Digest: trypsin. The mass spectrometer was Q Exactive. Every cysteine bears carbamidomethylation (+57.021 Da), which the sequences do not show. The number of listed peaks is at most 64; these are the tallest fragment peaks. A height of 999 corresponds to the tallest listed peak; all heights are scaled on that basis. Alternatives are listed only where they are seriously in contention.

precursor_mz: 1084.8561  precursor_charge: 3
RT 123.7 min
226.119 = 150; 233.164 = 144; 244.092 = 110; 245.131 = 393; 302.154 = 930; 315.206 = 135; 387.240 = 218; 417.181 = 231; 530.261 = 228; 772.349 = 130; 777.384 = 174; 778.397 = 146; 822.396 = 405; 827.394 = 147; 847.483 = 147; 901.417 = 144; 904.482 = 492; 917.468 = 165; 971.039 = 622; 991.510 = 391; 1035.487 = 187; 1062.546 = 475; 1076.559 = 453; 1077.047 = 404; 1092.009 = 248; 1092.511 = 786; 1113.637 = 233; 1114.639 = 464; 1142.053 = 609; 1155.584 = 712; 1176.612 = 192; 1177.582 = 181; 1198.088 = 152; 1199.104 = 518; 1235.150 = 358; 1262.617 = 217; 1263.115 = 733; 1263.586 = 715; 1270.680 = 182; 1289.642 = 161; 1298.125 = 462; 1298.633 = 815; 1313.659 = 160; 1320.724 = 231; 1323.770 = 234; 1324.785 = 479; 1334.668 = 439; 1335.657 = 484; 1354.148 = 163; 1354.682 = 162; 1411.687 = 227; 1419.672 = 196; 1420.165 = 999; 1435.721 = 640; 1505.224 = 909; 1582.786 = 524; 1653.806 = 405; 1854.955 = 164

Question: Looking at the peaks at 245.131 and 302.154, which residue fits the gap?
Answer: The two peaks differ by 57.023; this matches glycine (G), residue mass 57.021.

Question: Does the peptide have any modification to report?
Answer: No reportable modification.

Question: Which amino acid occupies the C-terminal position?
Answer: R = arginine.

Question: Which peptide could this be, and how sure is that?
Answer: LMGLDQAELVNSFDHFTGTNASGSTVQSLGR
Probability: 99%

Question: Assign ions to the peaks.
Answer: 245.131 (b2), 302.154 (b3), 417.181 (internal MGLD), 530.261 (b5), 827.394 (b15-NH3²⁺), 904.482 (y9), 991.510 (y10), 1062.546 (y11), 1092.009 (y21²⁺), 1176.612 (y12), 1198.088 (y23²⁺), 1262.617 (y24²⁺), 1298.125 (y25²⁺), 1298.633 (y25²⁺ M+1), 1334.668 (y14), 1419.672 (y27²⁺), 1435.721 (y15), 1582.786 (y16)

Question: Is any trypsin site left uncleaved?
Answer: No.

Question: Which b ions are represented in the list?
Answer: b2, b3 and b5.